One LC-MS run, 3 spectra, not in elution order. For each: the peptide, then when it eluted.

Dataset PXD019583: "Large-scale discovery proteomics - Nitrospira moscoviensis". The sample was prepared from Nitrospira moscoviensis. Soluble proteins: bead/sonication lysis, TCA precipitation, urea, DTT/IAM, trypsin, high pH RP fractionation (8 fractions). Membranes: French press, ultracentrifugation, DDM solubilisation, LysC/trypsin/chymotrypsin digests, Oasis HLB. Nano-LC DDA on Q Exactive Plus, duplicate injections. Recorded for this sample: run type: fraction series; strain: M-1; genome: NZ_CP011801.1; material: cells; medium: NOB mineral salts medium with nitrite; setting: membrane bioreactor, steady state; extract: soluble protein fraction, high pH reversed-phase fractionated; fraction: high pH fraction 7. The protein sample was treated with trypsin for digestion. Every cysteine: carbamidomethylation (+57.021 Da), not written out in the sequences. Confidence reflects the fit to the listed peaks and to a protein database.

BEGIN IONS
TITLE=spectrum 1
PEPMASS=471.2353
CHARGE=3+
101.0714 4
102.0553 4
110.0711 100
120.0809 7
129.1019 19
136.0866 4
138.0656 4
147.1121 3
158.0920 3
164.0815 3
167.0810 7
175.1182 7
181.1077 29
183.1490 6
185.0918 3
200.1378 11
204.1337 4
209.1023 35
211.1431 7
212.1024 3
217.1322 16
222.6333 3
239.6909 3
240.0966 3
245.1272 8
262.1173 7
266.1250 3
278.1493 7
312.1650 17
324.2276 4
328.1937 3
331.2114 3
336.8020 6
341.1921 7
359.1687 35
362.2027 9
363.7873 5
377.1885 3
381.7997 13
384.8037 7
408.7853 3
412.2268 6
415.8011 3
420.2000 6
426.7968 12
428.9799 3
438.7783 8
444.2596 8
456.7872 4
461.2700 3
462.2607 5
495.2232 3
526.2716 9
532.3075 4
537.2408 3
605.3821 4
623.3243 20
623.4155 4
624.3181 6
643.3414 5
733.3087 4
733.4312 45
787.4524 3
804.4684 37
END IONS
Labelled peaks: immonium H at 110.0711 | b3 at 359.1687 | y6 at 623.3243 | y1-H2O at 129.1019 | y6++ at 312.1650 | a2 at 217.1322 | y5 at 526.2716 | b2 at 245.1272 | y3 at 341.1921 | immonium F at 120.0809 | y4 at 412.2268 | y8++ at 420.2000 | y2 at 204.1337 | y1 at 147.1121 | int AHG at 266.1250
Top hit: PFNITTDPNAHGK
Assignment confidence: confident, 99%
Alternative assignments: none found
RT (min): 29.9

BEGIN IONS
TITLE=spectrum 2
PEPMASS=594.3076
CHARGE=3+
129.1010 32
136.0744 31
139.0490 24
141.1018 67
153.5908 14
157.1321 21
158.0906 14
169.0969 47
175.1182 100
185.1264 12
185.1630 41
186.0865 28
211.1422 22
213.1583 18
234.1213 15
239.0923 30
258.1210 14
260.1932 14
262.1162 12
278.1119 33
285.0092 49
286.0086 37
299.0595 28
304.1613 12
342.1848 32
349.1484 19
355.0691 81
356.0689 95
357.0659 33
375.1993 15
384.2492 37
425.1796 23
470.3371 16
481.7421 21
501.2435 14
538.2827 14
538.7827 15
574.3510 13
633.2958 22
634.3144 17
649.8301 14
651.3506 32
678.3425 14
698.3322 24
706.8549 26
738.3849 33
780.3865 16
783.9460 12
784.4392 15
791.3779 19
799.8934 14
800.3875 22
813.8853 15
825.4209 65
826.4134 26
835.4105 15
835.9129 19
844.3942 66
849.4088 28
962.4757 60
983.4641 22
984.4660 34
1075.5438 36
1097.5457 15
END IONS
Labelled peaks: y1 at 175.1182 | a2 at 141.1018 | y7 at 825.4209 | y8 at 962.4757 | b2 at 169.0969 | y9 at 1075.5438 | y6 at 738.3849 | y5 at 651.3506 | immonium Y at 136.0744 | int YNF at 425.1796 | y8++ at 481.7421 | int AYN at 349.1484 | y9++ iso1 at 538.7827 | int NFI at 375.1993 | y1-NH3 at 158.0906 | y9++ at 538.2827 | y2 at 304.1613
Top hit: PAYNFILHSSPLHER
Assignment confidence: confident, 99%
Alternative assignments: none found
RT (min): 52.9

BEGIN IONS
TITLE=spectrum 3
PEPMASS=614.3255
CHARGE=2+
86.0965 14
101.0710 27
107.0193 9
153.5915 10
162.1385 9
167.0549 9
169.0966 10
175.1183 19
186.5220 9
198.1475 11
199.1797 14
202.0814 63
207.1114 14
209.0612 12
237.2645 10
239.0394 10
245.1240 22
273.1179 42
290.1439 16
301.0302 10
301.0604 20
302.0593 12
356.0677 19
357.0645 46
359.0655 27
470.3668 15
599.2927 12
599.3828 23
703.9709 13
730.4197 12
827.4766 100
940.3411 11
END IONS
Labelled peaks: y7 at 827.4766 | b3 at 202.0814 | b4 at 273.1179 | immonium Q at 101.0710 | y5 at 599.3828 | a4 at 245.1240 | y1 at 175.1183 | immonium L/I at 86.0965 | y6 at 730.4197
Top hit: SGGAQPMPLTLR
Assignment confidence: confident, 99%
Alternative assignments: none found
RT (min): 44.1